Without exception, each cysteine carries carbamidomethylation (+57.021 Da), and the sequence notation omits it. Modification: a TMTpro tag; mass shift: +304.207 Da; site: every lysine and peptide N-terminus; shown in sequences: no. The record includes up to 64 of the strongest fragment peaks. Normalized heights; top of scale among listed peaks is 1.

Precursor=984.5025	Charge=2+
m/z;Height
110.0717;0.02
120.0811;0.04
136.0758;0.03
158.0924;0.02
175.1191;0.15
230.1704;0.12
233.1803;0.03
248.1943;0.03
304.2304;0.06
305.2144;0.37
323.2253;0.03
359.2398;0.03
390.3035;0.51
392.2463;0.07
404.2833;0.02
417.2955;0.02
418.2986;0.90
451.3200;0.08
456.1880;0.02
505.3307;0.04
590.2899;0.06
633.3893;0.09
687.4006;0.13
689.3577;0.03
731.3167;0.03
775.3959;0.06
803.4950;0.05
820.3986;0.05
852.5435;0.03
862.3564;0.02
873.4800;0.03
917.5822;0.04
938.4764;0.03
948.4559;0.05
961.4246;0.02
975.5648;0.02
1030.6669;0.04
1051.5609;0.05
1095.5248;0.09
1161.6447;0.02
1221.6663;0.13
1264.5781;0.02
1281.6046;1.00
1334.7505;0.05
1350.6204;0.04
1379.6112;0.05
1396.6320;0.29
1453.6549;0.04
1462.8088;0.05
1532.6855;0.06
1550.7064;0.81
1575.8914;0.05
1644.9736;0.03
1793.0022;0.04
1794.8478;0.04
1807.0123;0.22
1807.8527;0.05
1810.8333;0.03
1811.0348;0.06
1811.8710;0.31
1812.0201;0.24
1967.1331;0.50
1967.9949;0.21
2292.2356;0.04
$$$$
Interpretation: IPGN(deam)WFQMVSAQER (confidence 99%)
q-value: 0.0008
Species: Python bivittatus
Explained peaks: 120.0811 = immonium F; 158.0924 = y1-NH3; 175.1191 = y1; 305.2144 = intact tag; 390.3035 = a1; 418.2986 = b1; 456.1880 = PGN(deam)W internal; 590.2899 = y5; 687.4006 = b4; 689.3577 = y6; 731.3167 = PGN(deam)WFQ internal; 820.3986 = y7; 873.4800 = b5; 948.4559 = y8; 1095.5248 = y9; 1264.5781 = y10-NH3; 1281.6046 = y10; 1379.6112 = y11-NH3; 1396.6320 = y11; 1453.6549 = y12; 1532.6855 = y13-H2O; 1550.7064 = y13; 1967.9949 = p

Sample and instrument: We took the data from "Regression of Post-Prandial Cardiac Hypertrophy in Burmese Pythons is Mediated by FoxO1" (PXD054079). The sample was obtained from Python bivittatus. Sample conditions: material: heart ventricle tissue; mixed: pooled feeding timepoints (TMT multiplex). For digestion, trypsin was used. Source instrument: Q Exactive HF-X. Multiply charged fragments may be listed at their singly charged m/z, since the data were charge-deconvoluted.